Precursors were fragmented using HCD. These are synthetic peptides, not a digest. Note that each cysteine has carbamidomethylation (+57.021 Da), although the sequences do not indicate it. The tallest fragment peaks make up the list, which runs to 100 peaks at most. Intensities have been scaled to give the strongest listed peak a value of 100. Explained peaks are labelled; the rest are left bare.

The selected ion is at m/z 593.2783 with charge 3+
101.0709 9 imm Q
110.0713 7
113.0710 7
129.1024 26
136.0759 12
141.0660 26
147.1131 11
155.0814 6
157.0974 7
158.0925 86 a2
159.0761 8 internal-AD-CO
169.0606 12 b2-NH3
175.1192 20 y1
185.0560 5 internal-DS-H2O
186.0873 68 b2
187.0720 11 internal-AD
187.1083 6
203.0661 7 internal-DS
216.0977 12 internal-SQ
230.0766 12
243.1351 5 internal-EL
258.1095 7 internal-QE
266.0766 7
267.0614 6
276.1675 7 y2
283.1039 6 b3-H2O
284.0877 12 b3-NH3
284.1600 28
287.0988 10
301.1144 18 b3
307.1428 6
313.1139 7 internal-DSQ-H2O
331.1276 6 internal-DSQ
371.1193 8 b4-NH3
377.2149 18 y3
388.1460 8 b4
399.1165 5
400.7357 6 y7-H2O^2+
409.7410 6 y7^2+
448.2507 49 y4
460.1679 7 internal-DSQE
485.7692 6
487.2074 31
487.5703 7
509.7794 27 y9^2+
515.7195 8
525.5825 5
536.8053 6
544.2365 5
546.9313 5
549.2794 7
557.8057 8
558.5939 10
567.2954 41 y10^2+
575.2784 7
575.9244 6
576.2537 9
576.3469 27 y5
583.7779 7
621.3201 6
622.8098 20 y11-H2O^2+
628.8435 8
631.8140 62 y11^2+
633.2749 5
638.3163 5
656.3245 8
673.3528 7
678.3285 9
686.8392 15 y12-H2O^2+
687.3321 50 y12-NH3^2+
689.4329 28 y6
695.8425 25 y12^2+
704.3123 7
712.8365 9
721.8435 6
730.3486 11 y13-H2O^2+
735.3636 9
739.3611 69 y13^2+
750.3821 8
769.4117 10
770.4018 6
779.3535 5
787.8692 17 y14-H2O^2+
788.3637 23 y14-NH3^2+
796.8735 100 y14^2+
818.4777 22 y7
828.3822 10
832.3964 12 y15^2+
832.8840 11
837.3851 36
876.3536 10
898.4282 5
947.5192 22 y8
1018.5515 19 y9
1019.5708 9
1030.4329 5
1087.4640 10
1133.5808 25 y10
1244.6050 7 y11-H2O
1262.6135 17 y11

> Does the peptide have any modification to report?
None.

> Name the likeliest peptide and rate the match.
* NADSQEDAEELKATTR (confident, 99%)

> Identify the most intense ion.
The ion at m/z 796.8735 is y14^2+, corresponding to the last 14 residues (DSQEDAEELKATTR), charge 2+.

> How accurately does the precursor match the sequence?
The computed m/z is 593.2781; the error is therefore +0.3 ppm.

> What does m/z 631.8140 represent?
That peak, m/z 631.8140, is y11^2+: the last 11 residues (EDAEELKATTR), charge 2+.

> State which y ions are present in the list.
y1, y2, y3, y4, y5, y6, y7, y8, y9, y10, y11, y12, y13, y14 and y15.